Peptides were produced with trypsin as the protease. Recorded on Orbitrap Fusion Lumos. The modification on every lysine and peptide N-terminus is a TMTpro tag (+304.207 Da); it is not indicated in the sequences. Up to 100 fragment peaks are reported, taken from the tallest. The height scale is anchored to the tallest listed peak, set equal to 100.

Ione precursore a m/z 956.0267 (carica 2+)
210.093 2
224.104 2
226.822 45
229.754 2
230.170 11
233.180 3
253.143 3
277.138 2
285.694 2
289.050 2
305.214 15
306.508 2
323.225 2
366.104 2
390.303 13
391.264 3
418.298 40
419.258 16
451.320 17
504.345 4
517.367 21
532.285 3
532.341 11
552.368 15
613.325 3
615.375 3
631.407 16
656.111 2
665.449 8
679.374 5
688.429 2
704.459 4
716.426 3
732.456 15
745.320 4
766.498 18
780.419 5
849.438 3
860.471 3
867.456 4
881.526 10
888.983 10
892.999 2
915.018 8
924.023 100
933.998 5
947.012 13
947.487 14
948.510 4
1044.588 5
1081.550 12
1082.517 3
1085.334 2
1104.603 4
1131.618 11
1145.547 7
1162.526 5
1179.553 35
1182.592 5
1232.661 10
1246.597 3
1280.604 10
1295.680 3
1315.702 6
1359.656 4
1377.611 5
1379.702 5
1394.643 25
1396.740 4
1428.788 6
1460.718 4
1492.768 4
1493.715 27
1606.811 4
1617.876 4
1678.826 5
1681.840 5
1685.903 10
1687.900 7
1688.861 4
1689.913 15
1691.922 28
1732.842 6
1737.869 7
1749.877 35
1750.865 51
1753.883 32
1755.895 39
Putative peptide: NLM(ox)TSYDTLTK - confident, 99%
Molecular formula: C71[13C]14H141N15[15N]4O27S | Monoisotopic mass: 1910.0316 Da | Bond coverage: 10 of 10 | Neutral mass: 1910.039 Da | Order not shown by the fragments: none
Peak assignments: 924.023 [parent-CH4SO 2+], 766.498 [y4], 451.320 [y1], 419.258 [b1], 552.368 [y2], 305.214 [tag ion], 947.012 [parent-H2O 2+], 1081.550 [b7-CH4SO], 532.341 [b2], 1131.618 [y7], 881.526 [y5], 1232.661 [y8], 665.449 [y3], 1145.547 [b7], 1428.788 [y10-CH4SO], 1315.702 [y9-CH4SO], 1044.588 [y6], 679.374 [b3], 1182.592 [b8-CH4SO], 1379.702 [y9], 780.419 [b4], 867.456 [b5], 504.345 [a2], 1460.718 [b10], 1492.768 [y10], 615.375 [b3-CH4SO], 391.264 [a1], 1246.597 [b8], 716.426 [b4-CH4SO], 1295.680 [b9-CH4SO], 849.438 [b5-H2O]
Likely co-fragmented peptide: LVNTPSGMQFQTQR/2 at m/z 956.01, with 517.367 [b2], 532.285 [y4], 631.407 [b3], 732.456 [b4], 1104.603 [b8], 1179.553 [y10], 1280.604 [y11], 1394.643 [y12], 1493.715 [y13]